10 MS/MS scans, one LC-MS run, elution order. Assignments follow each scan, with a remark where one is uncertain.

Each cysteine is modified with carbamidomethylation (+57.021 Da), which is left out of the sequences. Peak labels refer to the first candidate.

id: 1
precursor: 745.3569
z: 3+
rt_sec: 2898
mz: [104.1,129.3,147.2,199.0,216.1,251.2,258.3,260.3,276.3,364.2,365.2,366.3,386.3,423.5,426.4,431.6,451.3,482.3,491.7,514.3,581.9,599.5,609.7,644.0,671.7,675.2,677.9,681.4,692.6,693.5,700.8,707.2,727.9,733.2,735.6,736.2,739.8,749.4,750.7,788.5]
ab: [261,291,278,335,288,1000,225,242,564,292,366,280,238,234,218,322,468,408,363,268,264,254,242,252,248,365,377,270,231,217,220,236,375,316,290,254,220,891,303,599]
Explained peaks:
mz,ion
147.2,y1+
276.3,y2+
681.4,y5+
251.2,b2+
364.2,b3+
451.3,b4+
749.4,b7+
258.3,y2-H2O+
482.3,b9-H2O++
104.1,imm M
Proposed sequence: LHISPSNMTNQNTNEYLEK at M+1 - likely, 75%

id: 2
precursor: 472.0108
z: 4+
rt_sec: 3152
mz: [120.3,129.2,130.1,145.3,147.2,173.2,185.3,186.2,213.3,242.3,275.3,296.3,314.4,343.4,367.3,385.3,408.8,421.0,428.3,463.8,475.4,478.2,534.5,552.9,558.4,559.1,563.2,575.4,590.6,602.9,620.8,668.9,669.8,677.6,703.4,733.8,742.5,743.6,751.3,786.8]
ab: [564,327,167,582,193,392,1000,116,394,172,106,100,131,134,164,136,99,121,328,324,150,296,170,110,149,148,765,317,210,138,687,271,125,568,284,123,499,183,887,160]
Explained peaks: no assignments
Proposed sequence: unknown

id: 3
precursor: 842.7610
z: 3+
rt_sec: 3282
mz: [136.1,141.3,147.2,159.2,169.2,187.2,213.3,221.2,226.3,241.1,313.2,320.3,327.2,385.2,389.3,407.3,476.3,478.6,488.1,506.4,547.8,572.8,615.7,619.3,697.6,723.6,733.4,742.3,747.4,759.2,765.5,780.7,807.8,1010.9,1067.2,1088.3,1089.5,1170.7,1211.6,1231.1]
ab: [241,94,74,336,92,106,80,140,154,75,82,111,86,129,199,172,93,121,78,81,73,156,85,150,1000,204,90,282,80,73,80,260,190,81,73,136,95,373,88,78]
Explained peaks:
mz,ion
385.2,y3+
697.6,y6+
615.7,y11++
723.6,y13++
1010.9,y18++
187.2,b2+
407.3,b4+
506.4,b5+
169.2,b2-H2O+
389.3,b4-H2O+
159.2,a2+
780.7,y21+++ or b15-H2O++
136.1,imm Y
Proposed sequence: SVYGVTDETQSQSPVHIPSQPIR at M+1 - very likely, 85%
Chemical formula: C109H173N31O38
Intensity explained: 48%
Bond coverage: 7 of 22
Protein match: Regulator of G-protein signaling 6 (Rgs6, Q9Z2H2)
Order not fixed by the main ion series: S1-V2, Y3-G4, T6-Q10, S11-Q12, S13-I17, P18-Q20, P21-R23

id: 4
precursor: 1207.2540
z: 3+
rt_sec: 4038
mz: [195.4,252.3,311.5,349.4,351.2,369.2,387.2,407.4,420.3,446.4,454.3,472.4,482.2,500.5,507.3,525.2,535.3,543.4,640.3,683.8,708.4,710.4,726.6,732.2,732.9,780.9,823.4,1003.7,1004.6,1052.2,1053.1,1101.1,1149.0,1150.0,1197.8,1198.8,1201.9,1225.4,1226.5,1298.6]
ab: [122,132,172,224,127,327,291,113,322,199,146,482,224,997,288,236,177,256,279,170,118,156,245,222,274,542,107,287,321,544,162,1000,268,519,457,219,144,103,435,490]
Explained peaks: no assignments
Proposed sequence: no reliable match

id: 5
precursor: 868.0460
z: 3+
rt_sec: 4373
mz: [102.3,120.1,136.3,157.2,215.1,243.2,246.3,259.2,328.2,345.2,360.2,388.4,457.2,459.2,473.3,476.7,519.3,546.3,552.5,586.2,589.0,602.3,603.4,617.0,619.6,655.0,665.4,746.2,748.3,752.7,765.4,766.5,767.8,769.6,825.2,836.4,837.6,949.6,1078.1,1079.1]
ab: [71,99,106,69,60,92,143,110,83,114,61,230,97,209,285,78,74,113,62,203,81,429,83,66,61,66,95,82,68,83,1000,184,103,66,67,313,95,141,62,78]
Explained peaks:
mz,ion
246.3,y2+
345.2,y3+
473.3,y4+
602.3,y5+
765.4,y6+
836.4,y7+
949.6,y8+
259.2,b2+
665.4,b6+
825.2,b7+
519.3,b9++
157.2,y1-H2O+
328.2,y3-NH3+
748.3,y6-NH3+
459.2,b4-H2O+
546.3,b5-H2O+
120.1,imm F
603.4,y5+ iso1
766.5,y6+ iso1
837.6,y7+ iso1
Proposed sequence: EEFASTCPDDEEIELAYEQVAR at M+1 - very likely, 85%
Chemical formula: C110H165N27O44S
Intensity explained: 68%
Bond coverage: 11 of 21
Protein match: Chloride intracellular channel protein 1 (Clic1, Q9Z1Q5)
Order not fixed by the main ion series: F3-T6, P8-D9, D10-E14, A21-R22

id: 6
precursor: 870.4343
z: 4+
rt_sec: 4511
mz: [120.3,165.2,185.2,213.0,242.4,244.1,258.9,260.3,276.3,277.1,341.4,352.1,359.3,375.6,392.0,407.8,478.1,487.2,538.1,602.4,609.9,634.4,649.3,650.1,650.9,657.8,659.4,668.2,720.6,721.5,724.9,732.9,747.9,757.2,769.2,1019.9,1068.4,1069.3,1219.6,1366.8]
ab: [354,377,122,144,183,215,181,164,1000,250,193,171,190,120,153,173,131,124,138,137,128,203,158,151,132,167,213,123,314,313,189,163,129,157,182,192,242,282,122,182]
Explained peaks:
mz,ion
649.3,y5+
720.6,y6+
1019.9,y9+
1366.8,y25++
276.3,b2+
634.4,b5+
120.3,imm F
Proposed sequence: FQMQVLPQ[Deamidated]CGHAVHEDAPDKVAEAVATFLIR - toss-up, 50%; alternatively FQMQVLPQCGHAVHEDAPDKVAEAVATFLIR at M+1 - long shot, 20%; alternatively FQMQ[Deamidated]VLPQCGHAVHEDAPDKVAEAVATFLIR - long shot, 5%

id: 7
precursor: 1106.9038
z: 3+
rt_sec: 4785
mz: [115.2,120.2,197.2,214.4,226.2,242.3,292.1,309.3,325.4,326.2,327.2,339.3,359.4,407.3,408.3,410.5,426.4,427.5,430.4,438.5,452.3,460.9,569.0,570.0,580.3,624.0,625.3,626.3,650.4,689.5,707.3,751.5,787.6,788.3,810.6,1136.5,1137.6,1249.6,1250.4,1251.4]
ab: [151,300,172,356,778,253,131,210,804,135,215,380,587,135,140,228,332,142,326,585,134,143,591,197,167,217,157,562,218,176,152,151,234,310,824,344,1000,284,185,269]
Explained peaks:
mz,ion
359.4,y3+
430.4,y4+
626.3,y6+
810.6,y8+
1136.5,y11+
569.0,y11++
1249.6,y12+
625.3,y12++
787.6,y15++
242.3,b2+
339.3,b3+
452.3,b4+
580.3,b5+
650.4,b6-NH3+
214.4,a2+
120.2,imm F
1250.4,y12+ iso1
Proposed sequence: QIPLQSPDLEFGSGFQ[Deamidated]PQVLPTQPSPVAPSR - long shot, 35%; alternatively QIPLQSPDLEFGSGFQPQVLPTQPSPVAPSR at M+1 - long shot, 20%; alternatively QIPLQSPDLEFGSGFQPQ[Deamidated]VLPTQPSPVAPSR - long shot, 15%; alternatively QIPLQSPDLEFGSGFQPQVLPTQ[Deamidated]PSPVAPSR - long shot, 5%

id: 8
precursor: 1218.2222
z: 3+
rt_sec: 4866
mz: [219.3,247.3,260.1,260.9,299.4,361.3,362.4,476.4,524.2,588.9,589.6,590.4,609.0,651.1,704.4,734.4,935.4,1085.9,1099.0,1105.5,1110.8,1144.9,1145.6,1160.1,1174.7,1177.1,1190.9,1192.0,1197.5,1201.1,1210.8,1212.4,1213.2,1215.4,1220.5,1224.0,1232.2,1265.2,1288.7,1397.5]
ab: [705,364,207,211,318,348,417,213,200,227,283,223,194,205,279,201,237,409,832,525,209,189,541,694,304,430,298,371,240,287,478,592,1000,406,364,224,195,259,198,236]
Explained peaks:
mz,ion
260.1,y2+
361.3,y3+
476.4,y4+
589.6,y5+
704.4,y6+
1190.9,y10+
1144.9,y20++
247.3,b2+
362.4,b3+
734.4,b6+
1110.8,b19++
1174.7,b20++
1232.2,b21++
219.3,a2+
1288.7,b22++ or y11-NH3+
1212.4,precursor-H2O+++
Proposed sequence: M[Oxidation]VDEDQDEEEEKDSILGQLQN[Deamidated]LQNMDLDTIK - long shot, 25%; alternatively M[Oxidation]VDEDQDEEEEKDSILGQLQNLQNMDLDTIK at M+1 - long shot, 15%; alternatively M[Oxidation]VDEDQDEEEEKDSILGQ[Deamidated]LQNLQNMDLDTIK - long shot, 10%; alternatively M[Oxidation]VDEDQDEEEEKDSILGQLQ[Deamidated]NLQNMDLDTIK - long shot, 10%

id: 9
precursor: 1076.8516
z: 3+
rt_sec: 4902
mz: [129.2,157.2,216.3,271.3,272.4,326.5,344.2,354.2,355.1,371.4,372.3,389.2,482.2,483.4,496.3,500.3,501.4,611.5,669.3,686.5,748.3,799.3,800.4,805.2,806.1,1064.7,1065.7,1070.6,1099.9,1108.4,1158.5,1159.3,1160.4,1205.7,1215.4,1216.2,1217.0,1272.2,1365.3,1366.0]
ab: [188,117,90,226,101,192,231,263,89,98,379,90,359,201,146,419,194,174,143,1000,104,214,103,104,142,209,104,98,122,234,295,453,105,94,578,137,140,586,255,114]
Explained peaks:
mz,ion
1064.7,y18++
1099.9,y19++
371.4,b3+
129.2,y1-H2O+
354.2,b3-NH3+
1070.6,precursor-H2O+++
355.1,b3-NH3+ iso1
Proposed sequence: EQLTEGEEIAQEIDGRFTSIPCSQPQHK at M+1 - long shot, 30%; alternatively EQ[Deamidated]LTEGEEIAQEIDGRFTSIPCSQPQHK - long shot, 10%
A deamidated peptide is hard to tell from a heavier isotope of the unmodified one.

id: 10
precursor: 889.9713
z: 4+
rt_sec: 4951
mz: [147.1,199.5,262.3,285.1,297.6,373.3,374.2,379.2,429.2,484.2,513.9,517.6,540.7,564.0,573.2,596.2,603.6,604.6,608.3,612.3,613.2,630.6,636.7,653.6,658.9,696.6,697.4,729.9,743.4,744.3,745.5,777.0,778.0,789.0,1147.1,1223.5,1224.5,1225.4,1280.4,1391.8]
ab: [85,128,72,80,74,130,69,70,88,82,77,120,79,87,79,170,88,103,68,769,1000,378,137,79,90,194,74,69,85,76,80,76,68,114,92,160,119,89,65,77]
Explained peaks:
mz,ion
564.0,y10++
517.6,b5+
630.6,b6+
612.3,y11++ or b6-H2O+
696.6,y13++ or b15++
Proposed sequence: ASNPFLPSGAPPTGPSVTNPFQPAPPATLTLNQLR at M+1 - toss-up, 50%

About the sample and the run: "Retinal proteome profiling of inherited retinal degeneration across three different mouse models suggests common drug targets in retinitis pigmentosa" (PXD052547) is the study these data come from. Origin (species): Mus musculus. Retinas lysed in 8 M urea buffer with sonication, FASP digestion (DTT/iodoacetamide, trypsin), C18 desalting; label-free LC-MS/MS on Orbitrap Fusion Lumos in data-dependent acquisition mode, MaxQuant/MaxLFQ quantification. Sample details: material: retina; genotype: RhoP23H/WT heterozygous; health: retinitis pigmentosa model (autosomal dominant). Digestion enzyme: trypsin. Fragmentation by HCD; spectra measured on Orbitrap Fusion Lumos. Fragments were measured at unit resolution, so match them within 0.5 m/z.